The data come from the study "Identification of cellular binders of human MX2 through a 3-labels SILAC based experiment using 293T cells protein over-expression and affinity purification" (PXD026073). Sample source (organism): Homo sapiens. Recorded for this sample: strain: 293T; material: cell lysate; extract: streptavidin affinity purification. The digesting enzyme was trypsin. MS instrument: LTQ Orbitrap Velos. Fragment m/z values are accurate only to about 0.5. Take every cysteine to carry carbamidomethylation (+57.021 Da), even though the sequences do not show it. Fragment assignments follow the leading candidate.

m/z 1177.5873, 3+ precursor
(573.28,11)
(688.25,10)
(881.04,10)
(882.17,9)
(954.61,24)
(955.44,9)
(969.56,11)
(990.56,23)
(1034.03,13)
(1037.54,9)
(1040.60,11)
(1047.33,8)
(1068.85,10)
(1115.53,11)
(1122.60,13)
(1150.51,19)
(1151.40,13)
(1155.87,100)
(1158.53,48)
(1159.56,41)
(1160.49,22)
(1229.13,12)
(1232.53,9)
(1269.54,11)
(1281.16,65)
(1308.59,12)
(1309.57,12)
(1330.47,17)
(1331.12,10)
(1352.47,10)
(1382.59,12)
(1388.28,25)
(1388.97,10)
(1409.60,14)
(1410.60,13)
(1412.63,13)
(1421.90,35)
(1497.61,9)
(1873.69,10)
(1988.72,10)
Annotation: no ion series assigned
Peptide candidates: unassigned